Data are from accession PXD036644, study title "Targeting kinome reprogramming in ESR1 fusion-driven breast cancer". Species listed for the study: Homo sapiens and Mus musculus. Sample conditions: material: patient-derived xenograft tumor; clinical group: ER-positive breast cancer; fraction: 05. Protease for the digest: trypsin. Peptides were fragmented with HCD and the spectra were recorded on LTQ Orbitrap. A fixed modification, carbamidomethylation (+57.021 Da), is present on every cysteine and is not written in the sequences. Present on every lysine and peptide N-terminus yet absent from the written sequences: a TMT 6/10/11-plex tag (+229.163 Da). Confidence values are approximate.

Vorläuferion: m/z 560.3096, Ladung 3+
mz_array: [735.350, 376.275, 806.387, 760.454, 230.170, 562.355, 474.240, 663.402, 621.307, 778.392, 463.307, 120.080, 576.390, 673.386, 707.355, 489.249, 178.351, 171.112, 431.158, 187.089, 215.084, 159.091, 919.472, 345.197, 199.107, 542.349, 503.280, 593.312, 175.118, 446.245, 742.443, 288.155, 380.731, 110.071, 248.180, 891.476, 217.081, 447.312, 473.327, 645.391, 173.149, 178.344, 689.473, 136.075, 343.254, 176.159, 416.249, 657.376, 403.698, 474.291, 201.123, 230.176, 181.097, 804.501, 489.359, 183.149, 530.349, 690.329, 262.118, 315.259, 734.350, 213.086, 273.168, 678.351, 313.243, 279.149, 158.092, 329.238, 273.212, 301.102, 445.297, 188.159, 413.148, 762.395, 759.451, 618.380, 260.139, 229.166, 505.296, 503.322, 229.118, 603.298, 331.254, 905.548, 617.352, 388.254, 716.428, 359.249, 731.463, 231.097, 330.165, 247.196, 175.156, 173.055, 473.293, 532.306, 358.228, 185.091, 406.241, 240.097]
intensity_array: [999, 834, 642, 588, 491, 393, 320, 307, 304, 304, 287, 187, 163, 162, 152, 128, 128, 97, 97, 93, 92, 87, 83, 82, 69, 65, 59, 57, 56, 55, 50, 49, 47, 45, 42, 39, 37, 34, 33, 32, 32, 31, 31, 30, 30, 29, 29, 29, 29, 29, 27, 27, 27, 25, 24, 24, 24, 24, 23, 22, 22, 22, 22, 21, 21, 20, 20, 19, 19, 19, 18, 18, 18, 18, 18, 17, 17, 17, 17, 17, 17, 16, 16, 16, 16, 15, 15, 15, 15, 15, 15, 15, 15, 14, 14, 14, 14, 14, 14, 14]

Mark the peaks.
- y1, 376.275
- y2, 562.355
- y3, 663.402
- y4, 760.454
- y4^2, 380.731
- b1, 345.197
- b2, 474.240
- b3, 621.307
- b4, 735.350
- b5, 806.387
- b6, 919.472
- y1-17, 359.249
- y2-17^2, 273.168
- y3-18, 645.391
- y4-18, 742.443
- b3-18, 603.298
- a2, 446.245
- a3, 593.312
- a4, 707.355
- a5, 778.392
- a6, 891.476
- internal-PT-28, 171.112
- internal-PT-18, 181.097
- internal-PT, 199.107
- internal-FN, 262.118
- imm. F, 120.080
- imm. W, 159.091
- cleaved tag, 230.170

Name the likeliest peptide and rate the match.
DEFNALPTWK
ID confidence: confident

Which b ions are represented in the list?
b1, b2, b3, b4, b5 and b6.

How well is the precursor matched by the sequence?
The theoretical m/z is 560.3117, which gives an error of -3.7 ppm.

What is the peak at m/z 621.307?
The ion b3 gives the peak at m/z 621.307; it corresponds to the first 3 residues (DEF), charge 1+.